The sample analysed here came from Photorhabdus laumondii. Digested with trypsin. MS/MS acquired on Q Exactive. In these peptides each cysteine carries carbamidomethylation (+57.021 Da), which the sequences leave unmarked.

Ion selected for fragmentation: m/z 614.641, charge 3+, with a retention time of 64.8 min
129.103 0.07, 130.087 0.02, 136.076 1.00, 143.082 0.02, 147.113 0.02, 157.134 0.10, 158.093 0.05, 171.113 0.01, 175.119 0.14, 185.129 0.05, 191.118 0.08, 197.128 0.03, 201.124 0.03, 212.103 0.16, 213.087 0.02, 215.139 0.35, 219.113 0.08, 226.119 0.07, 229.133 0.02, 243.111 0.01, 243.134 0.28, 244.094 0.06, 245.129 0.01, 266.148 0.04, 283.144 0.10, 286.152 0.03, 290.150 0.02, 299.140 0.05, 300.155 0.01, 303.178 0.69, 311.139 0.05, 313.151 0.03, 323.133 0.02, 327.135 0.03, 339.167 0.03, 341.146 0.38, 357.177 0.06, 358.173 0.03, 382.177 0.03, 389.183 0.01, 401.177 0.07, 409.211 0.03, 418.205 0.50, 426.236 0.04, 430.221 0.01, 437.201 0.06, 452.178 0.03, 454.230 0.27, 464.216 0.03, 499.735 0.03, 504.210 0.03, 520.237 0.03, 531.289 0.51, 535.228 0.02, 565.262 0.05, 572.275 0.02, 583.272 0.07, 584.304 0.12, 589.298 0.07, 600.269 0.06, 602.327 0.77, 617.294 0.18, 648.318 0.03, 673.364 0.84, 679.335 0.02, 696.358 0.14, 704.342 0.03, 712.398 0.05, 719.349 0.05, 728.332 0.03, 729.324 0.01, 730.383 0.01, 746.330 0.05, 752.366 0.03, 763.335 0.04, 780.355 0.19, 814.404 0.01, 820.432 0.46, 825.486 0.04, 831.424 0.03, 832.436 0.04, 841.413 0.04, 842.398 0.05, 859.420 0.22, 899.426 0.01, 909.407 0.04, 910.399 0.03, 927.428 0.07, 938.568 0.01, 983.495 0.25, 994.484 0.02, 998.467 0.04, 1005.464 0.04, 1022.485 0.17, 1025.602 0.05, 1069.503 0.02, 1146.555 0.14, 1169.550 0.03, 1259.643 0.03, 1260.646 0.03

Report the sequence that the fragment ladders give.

At charge 3+, a precursor m/z of 614.641 gives a neutral mass of 1840.901 Da.

The y ladder begins at 19.018 (water plus a proton) and is read from the C-terminus:
y1 175.119: +156.101 = R
y(n) 303.178: +128.059 = perhaps Q, or A + G (order unknown)
y(n) 418.205: +115.027 = D
y(n) 531.289: +113.084 = L/I
y(n) 602.327: +71.038 = A
y(n) 673.364: +71.037 = A
y(n) 820.432: +147.068 = F
y(n) 983.495: +163.063 = Y
y(n) 1146.555: +163.060 = Y
y(n) 1259.643: +113.088 = L/I
Remainder from the last y ion to MH+: 582.27 = an unresolved gap

Reading the b ions from the N-terminus, with a proton (1.007) as the start:
b2 243.134: +242.127 = perhaps E + L/I, or K + N (order unknown)
b4 454.230: +211.096 = perhaps N + P (order unknown)
b5 583.272: +129.042 = E
b6 696.358: +113.086 = L/I
b7 859.420: +163.062 = Y
b8 1022.485: +163.065 = Y
b9 1169.550: +147.065 = F

Sequence with mass gaps: <gap 242.127><gap 211.096>ELYYFAALD<gap 128.059>R. Mass does not tell L from I, so L stands for either.

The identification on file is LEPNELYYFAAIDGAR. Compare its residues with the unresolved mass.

LE weighs 242.127, for the gap of 242.127.
PN weighs 211.096, for the gap of 211.096.
GA weighs 128.059, for the gap of 128.059.
Total: 1840.900 Da calculated, 1840.901 Da from the precursor.

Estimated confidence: confident
Peak assignments: 136.08 [imm Y]; 673.36 [y7]; 602.33 [y6]; 303.18 [y3]; 531.29 [y5]; 418.21 [y4]; 820.43 [y8]; 341.15 [EPN internal]; 215.14 [a2]; 243.13 [b2]; 454.23 [b4]; 983.50 [y9]; 859.42 [b7]; 780.36 [PNELYY internal]; 617.29 [PNELY internal]; 1022.49 [b8]; 212.10 [PN internal]; 1146.56 [y10]; 696.36 [b6]; 175.12 [y1]; 157.13 [AI-CO internal]; 283.14 [YF-CO internal]; 191.12 [FA-CO internal]; 219.11 [FA internal]; 401.18 [y4-NH3]; 583.27 [b5]; 244.09 [NE internal]; 437.20 [b4-NH3]; 357.18 [NEL internal]; 565.26 [b5-H2O]; 185.13 [AI internal]; 158.09 [y1-NH3]; 299.14 [YY-CO internal]; 311.14 [YF internal]; 842.40 [b7-NH3]; 266.15 [y5²⁺]; 426.24 [a4]; 1005.46 [b8-NH3]; 841.41 [b7-H2O]; 1260.65 [y11 13C]; 1259.64 [y11]; 831.42 [a7]; 382.18 [YFA internal]; 520.24 [NELY internal]; 1169.55 [b9]; 286.15 [y3-NH3]; 327.14 [YY internal]; 339.17 [NEL-H2O internal]; 143.08 [AA internal]; 229.13 [y2-NH3]; 290.15 [FAA internal]; 323.13 [EPN-H2O internal]; 679.34 [b6-NH3]; 994.48 [a8]; 300.16 [AID internal]